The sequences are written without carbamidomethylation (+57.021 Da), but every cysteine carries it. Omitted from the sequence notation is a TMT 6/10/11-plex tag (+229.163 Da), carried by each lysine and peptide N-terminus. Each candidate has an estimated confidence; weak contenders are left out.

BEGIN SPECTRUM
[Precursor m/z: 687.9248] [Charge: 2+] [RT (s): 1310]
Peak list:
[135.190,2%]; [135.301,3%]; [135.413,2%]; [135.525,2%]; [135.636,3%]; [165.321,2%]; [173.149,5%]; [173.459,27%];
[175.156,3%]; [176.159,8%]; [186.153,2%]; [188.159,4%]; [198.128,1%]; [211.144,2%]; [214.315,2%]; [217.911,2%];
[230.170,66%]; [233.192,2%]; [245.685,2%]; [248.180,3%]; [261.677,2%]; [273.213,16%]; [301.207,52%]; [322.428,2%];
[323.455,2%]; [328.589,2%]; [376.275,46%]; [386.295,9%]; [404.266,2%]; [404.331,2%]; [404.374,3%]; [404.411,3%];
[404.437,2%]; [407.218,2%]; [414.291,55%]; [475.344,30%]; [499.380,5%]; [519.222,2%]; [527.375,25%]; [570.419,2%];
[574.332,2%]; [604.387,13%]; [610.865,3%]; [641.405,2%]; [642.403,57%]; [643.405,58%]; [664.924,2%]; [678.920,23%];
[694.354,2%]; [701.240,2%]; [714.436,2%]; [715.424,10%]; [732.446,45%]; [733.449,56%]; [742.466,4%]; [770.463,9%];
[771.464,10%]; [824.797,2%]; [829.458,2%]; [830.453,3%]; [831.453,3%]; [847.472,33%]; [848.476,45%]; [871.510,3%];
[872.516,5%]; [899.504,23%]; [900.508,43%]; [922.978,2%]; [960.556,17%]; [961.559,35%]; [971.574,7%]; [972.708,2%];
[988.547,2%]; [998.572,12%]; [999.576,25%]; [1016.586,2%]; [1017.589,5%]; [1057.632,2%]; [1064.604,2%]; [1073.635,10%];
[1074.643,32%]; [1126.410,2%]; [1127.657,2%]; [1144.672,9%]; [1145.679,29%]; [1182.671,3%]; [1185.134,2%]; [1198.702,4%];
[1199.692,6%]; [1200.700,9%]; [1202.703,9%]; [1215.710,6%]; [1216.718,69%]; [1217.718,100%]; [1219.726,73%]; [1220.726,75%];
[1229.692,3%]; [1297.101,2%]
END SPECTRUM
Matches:
1. ALIDQEVK via the M+1 peak | 90%
Bond coverage: 7 of 7; Measured neutral mass: 1373.835 Da (M+1 peak); Order taken from the database: none
Peak annotations:
230.170,tag ion
273.213,a1
301.207,b1
376.275,y1
386.295,a2
414.291,b2
475.344,y2
499.380,a3
527.375,b3
604.387,y3
642.403,b4
643.405,b4 M+1
714.436,y4-18
715.424,y4-17
732.446,y4
733.449,y4 M+1
742.466,a5
770.463,b5
771.464,b5 M+1
829.458,y5-18
830.453,y5-17
831.453,y5-17 M+1
847.472,y5
848.476,y5 M+1
871.510,a6
872.516,a6 M+1
899.504,b6
900.508,b6 M+1
960.556,y6
961.559,y6 M+1
998.572,b7
999.576,b7 M+1
1073.635,y7
1074.643,y7 M+1

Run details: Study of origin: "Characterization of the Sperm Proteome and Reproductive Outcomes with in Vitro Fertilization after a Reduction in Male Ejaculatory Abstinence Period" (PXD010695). Taxon: Homo sapiens. Protease for the digest: trypsin. The measurements used Orbitrap Fusion as the mass spectrometer and HCD for fragmentation.